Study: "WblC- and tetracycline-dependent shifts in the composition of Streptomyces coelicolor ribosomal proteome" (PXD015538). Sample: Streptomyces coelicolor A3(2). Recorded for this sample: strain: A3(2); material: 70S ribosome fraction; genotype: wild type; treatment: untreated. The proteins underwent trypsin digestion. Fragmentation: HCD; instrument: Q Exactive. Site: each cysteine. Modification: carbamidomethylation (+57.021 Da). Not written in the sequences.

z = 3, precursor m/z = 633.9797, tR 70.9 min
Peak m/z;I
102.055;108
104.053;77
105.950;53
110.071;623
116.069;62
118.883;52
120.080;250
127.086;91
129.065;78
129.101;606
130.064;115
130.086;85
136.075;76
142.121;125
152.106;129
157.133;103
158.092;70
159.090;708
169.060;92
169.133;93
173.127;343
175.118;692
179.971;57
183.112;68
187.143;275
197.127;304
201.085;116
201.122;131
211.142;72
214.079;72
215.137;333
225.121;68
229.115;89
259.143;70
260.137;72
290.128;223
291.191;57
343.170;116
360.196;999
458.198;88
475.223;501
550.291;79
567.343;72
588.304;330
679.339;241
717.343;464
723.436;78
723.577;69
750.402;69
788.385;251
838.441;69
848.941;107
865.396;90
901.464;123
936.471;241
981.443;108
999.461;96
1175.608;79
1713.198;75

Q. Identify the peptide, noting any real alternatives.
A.
1. LTWMGHSSVLAEIDGQR, 99%

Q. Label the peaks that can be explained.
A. 102.055 -> imm E; 104.053 -> imm M; 110.071 -> imm H; 158.092 -> y(1)-NH3; 159.090 -> imm W; 175.118 -> y(1); 187.143 -> a(2); 197.127 -> b(2)-H2O; 201.085 -> AE internal; 201.122 -> ID-CO internal; 215.137 -> b(2); 229.115 -> ID internal; 343.170 -> y(3)-NH3; 360.196 -> y(3); 458.198 -> y(4)-NH3; 475.223 -> y(4); 588.304 -> y(5); 717.343 -> y(6); 788.385 -> y(7); 901.464 -> y(8); 981.443 -> b(9)-H2O; 999.461 -> b(9)